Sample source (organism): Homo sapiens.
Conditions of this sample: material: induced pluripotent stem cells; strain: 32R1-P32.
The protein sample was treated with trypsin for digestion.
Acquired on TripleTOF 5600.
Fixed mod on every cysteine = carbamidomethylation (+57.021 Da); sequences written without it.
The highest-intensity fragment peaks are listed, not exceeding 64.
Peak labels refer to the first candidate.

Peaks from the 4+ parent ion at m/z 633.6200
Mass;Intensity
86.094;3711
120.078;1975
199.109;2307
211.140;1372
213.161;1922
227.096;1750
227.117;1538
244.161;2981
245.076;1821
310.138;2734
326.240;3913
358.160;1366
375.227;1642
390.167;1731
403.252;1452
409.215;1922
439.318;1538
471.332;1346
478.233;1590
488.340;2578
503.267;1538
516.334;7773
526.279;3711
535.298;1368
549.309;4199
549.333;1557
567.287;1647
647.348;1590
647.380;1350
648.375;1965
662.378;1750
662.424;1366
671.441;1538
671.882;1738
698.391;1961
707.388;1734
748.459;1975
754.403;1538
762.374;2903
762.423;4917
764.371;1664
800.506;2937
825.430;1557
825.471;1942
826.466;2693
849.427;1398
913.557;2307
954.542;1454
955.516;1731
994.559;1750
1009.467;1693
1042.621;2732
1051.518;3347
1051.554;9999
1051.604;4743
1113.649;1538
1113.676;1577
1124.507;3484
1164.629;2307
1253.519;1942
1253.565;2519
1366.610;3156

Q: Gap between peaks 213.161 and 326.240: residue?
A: Peak-to-peak difference 113.079; matches leucine or isoleucine (L/I), residue mass 113.084.

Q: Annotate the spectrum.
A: 326.240 (b3), 86.094 (immonium L/I), 244.161 (y2), 1042.621 (y9), 913.557 (y8), 748.459 (b7), 698.391 (y20^3), 213.161 (b2), 671.882 (y12^2), 707.388 (y13^2), 671.441 (y6), 1113.649 (y10), 471.332 (y4)

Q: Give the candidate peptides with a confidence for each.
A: VLLLPPDVSALATQAEIESIVKPK
How sure: high

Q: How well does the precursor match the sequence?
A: The expected m/z is 633.6228, making the error -4.5 ppm.

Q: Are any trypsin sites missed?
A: No site was missed.

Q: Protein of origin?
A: Reticulon-4 (RTN4, Q9NQC3), residues 948 to 971.